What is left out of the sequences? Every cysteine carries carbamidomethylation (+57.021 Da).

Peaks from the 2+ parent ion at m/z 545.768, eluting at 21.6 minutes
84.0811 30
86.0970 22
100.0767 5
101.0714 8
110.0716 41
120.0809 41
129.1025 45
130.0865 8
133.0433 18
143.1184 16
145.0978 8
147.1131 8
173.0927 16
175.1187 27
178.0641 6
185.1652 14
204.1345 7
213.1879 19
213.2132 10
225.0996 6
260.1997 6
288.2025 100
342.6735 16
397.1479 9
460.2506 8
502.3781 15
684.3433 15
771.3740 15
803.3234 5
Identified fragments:
175.12 y1 +R
288.20 y2 +I
460.25 y4 +GD
684.34 y6 +HS
342.67 y6++
771.37 y7 +S
173.09 b2 +AT
803.32 b8
145.10 a2
225.10 internal-SH
397.15 internal-HSGD
86.10 Imm-L/I
110.07 Imm-H
120.08 Imm-F
Putative IDs:
1. ATFSHSGDIR (confidence 99%)
PTMs: none | Formula: C46H71N15O16 | Monoisotopic mass: 1089.5203 Da | Explained intensity: 60% | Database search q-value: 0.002 | Precursor neutral mass: 1089.521 Da | Residues whose order the peaks leave open: A1-T2, H5-S6, G7-D8

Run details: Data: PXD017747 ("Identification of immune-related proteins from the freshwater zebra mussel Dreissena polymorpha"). Species: Dreissena polymorpha. The digest was prepared with trypsin. Instrument | Q Exactive HF.